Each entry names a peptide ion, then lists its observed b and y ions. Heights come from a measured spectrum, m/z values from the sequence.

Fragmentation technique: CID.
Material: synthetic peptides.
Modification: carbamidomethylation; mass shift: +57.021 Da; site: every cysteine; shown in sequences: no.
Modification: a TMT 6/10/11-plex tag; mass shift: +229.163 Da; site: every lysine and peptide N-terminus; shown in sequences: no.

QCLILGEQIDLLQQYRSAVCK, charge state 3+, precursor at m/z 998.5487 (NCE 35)
358.229 -> I=9 (b1)
376.276 -> I=19 (y1)
475.276 -> I=1 (y6²⁺)
518.259 -> I=14 (b2)
536.306 -> I=18 (y2)
620.837 -> I=5 (y8²⁺)
631.344 -> I=24 (b3)
635.375 -> I=8 (y3)
684.866 -> I=8 (y9²⁺)
706.412 -> I=7 (y4)
741.408 -> I=5 (y10²⁺)
744.428 -> I=34 (b4)
793.444 -> I=11 (y5)
797.951 -> I=100 (y11²⁺)
855.464 -> I=18 (y12²⁺)
857.512 -> I=23 (b5)
912.006 -> I=4 (y13²⁺)
914.533 -> I=12 (b6)
949.545 -> I=15 (y6)
976.035 -> I=4 (y14²⁺)
1040.557 -> I=8 (y15²⁺)
1043.576 -> I=12 (b7)
1069.067 -> I=11 (y16²⁺)
1101.101 -> I=7 (b16²⁺)
1112.608 -> I=5 (y7)
1125.609 -> I=43 (y17²⁺)
1144.617 -> I=3 (b17²⁺)
1171.634 -> I=11 (b8)
1182.151 -> I=8 (y18²⁺)
1229.670 -> I=8 (b19²⁺)
1238.693 -> I=4 (y19²⁺)
1240.667 -> I=12 (y8)
1284.718 -> I=4 (b9)
1309.685 -> I=3 (b20²⁺)
1318.709 -> I=23 (y20²⁺)
1368.726 -> I=4 (y9)
1399.745 -> I=22 (b10)
1481.810 -> I=4 (y10)
1512.829 -> I=4 (b11)
1594.894 -> I=3 (y11)
1625.913 -> I=3 (b12)

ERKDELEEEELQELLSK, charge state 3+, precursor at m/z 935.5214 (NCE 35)
359.213 -> I=8 (b1)
376.276 -> I=29 (y1)
436.790 -> I=3 (b3²⁺)
463.308 -> I=41 (y2)
473.792 -> I=12 (y6²⁺)
494.303 -> I=45 (b4²⁺)
515.314 -> I=3 (b2)
530.334 -> I=2 (y7²⁺)
558.824 -> I=10 (b5²⁺)
576.392 -> I=41 (y3)
615.366 -> I=8 (b6²⁺)
659.377 -> I=2 (y9²⁺)
679.888 -> I=29 (b7²⁺)
689.476 -> I=42 (y4)
723.898 -> I=1 (y10²⁺)
744.409 -> I=30 (b8²⁺)
788.419 -> I=2 (y11²⁺)
808.930 -> I=42 (b9²⁺)
818.518 -> I=33 (y5)
844.961 -> I=3 (y12²⁺)
872.572 -> I=5 (b3)
873.452 -> I=56 (b10²⁺)
909.483 -> I=3 (y13²⁺)
946.577 -> I=15 (y6)
966.996 -> I=2 (y14²⁺)
987.599 -> I=10 (b4)
994.023 -> I=36 (b12²⁺)
1058.544 -> I=100 (b13²⁺)
1059.661 -> I=31 (y7)
1115.086 -> I=44 (b14²⁺)
1145.625 -> I=5 (y15²⁺)
1171.628 -> I=38 (b15²⁺)
1188.704 -> I=10 (y8)
1215.144 -> I=25 (b16²⁺)
1223.676 -> I=9 (y16²⁺)
1229.725 -> I=3 (b6)
1317.746 -> I=11 (y9)
1358.768 -> I=3 (b7)
1446.789 -> I=8 (y10)
1487.811 -> I=3 (b8)
1575.832 -> I=1 (y11)
1616.853 -> I=2 (b9)
1688.916 -> I=4 (y12)
1745.896 -> I=3 (b10)
1817.958 -> I=10 (y13)
1858.980 -> I=3 (b11)

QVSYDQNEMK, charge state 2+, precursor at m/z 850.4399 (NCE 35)
358.229 -> I=31 (b1)
376.276 -> I=17 (y1)
457.297 -> I=24 (b2)
507.316 -> I=25 (y2)
544.329 -> I=15 (b3)
636.359 -> I=11 (y3)
707.393 -> I=10 (b4)
750.402 -> I=14 (y4)
822.419 -> I=100 (b5)
878.460 -> I=57 (y5)
950.478 -> I=10 (b6)
993.487 -> I=24 (y6)
1064.521 -> I=10 (b7)
1156.551 -> I=15 (y7)
1193.564 -> I=21 (b8)
1243.583 -> I=43 (y8)
1324.604 -> I=14 (b9)
1342.651 -> I=33 (y9)

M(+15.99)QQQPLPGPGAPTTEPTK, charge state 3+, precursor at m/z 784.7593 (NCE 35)
352.213 -> I=3 (y4²⁺)
376.276 -> I=5 (y1)
377.206 -> I=2 (b1)
501.787 -> I=15 (y7²⁺)
505.264 -> I=2 (b2)
574.376 -> I=24 (y3)
614.343 -> I=10 (y10²⁺)
633.323 -> I=3 (b3)
642.854 -> I=2 (y11²⁺)
691.380 -> I=100 (y12²⁺)
703.419 -> I=5 (y4)
747.922 -> I=2 (y13²⁺)
761.381 -> I=15 (b4)
796.448 -> I=6 (y14²⁺)
804.466 -> I=3 (y5)
858.434 -> I=2 (b5)
860.478 -> I=1 (y15²⁺)
905.514 -> I=2 (y6)
971.518 -> I=57 (b6)
1002.567 -> I=32 (y7)
1068.571 -> I=2 (b7)
1073.604 -> I=1 (y8)
1125.592 -> I=4 (b8)
1227.678 -> I=3 (y10)
1350.704 -> I=9 (b11)
1381.752 -> I=3 (y12)

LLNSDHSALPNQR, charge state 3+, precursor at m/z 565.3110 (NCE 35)
175.119 -> I=4 (y1)
257.640 -> I=1 (y4²⁺)
303.178 -> I=1 (y2)
343.254 -> I=5 (b1)
417.220 -> I=4 (y3)
455.253 -> I=70 (b6²⁺)
456.338 -> I=24 (b2)
461.746 -> I=40 (y8²⁺)
498.769 -> I=50 (b7²⁺)
514.273 -> I=100 (y4)
519.260 -> I=6 (y9²⁺)
534.288 -> I=64 (b8²⁺)
570.381 -> I=5 (b3)
590.830 -> I=52 (b9²⁺)
619.797 -> I=5 (y11²⁺)
627.357 -> I=39 (y5)
639.356 -> I=2 (b10²⁺)
657.413 -> I=10 (b4)
676.339 -> I=2 (y12²⁺)
696.378 -> I=6 (b11²⁺)
698.394 -> I=50 (y6)
760.407 -> I=10 (b12²⁺)
772.440 -> I=64 (b5)
785.426 -> I=56 (y7)
909.499 -> I=2 (b6)
922.485 -> I=2 (y8)
1180.652 -> I=1 (b9)

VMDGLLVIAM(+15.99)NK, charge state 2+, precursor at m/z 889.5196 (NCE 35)
329.239 -> I=1 (b1)
460.279 -> I=1 (b2)
490.319 -> I=1 (y2)
573.860 -> I=2 (y8²⁺)
575.306 -> I=13 (b3)
708.391 -> I=3 (y4)
745.412 -> I=3 (b5)
858.496 -> I=100 (b6)
920.544 -> I=2 (y6)
957.564 -> I=5 (b7)
1033.628 -> I=2 (y7)
1070.648 -> I=4 (b8)
1141.685 -> I=2 (b9)
1203.733 -> I=7 (y9)
1449.801 -> I=1 (y11)

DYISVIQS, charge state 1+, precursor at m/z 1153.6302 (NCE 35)
345.197 -> I=3 (b1)
508.260 -> I=14 (b2)
621.345 -> I=27 (b3)
708.377 -> I=29 (b4)
807.445 -> I=65 (b5)
809.440 -> I=3 (y7)
920.529 -> I=100 (b6)
1048.588 -> I=68 (b7)

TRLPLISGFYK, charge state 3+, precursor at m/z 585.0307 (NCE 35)
244.163 -> I=12 (b2²⁺)
270.173 -> I=2 (y2²⁺)
300.705 -> I=3 (b3²⁺)
331.218 -> I=4 (b1)
343.707 -> I=4 (y3²⁺)
349.232 -> I=6 (b4²⁺)
376.276 -> I=53 (y1)
405.774 -> I=29 (b5²⁺)
462.316 -> I=50 (b6²⁺)
472.276 -> I=3 (y6²⁺)
487.319 -> I=4 (b2)
505.832 -> I=37 (b7²⁺)
528.818 -> I=3 (y7²⁺)
534.342 -> I=34 (b8²⁺)
539.339 -> I=100 (y2)
600.403 -> I=3 (b3)
607.877 -> I=31 (b9²⁺)
686.407 -> I=27 (y3)
689.408 -> I=21 (b10²⁺)
697.456 -> I=2 (b4)
711.937 -> I=2 (y10²⁺)
743.429 -> I=52 (y4)
810.540 -> I=20 (b5)
830.461 -> I=73 (y5)
923.624 -> I=18 (b6)
943.545 -> I=14 (y6)
1010.656 -> I=4 (b7)
1056.629 -> I=2 (y7)
1067.677 -> I=10 (b8)
1153.682 -> I=7 (y8)
1214.746 -> I=6 (b9)
1266.766 -> I=1 (y9)
1377.809 -> I=2 (b10)

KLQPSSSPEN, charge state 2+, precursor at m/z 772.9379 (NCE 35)
359.156 -> I=23 (y3)
446.188 -> I=8 (y4)
506.831 -> I=19 (b5²⁺)
533.220 -> I=1 (y5)
550.347 -> I=34 (b6²⁺)
587.428 -> I=20 (b1)
593.863 -> I=75 (b7²⁺)
620.252 -> I=2 (y6)
642.390 -> I=5 (b8²⁺)
700.512 -> I=41 (b2)
706.911 -> I=88 (b9²⁺)
717.305 -> I=49 (y7)
828.571 -> I=100 (b3)
845.364 -> I=4 (y8)
958.448 -> I=3 (y9)
1012.656 -> I=10 (b5)
1099.688 -> I=15 (b6)
1186.720 -> I=41 (b7)

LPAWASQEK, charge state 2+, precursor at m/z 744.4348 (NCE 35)
343.254 -> I=36 (b1)
376.276 -> I=10 (y1)
440.307 -> I=1 (b2)
489.266 -> I=2 (y6²⁺)
505.318 -> I=6 (y2)
511.344 -> I=6 (b3)
573.311 -> I=11 (y8²⁺)
633.377 -> I=6 (y3)
697.423 -> I=9 (b4)
720.409 -> I=19 (y4)
768.461 -> I=6 (b5)
791.446 -> I=18 (y5)
855.493 -> I=2 (b6)
977.525 -> I=10 (y6)
983.551 -> I=2 (b7)
1048.562 -> I=3 (y7)
1112.594 -> I=7 (b8)
1145.615 -> I=100 (y8)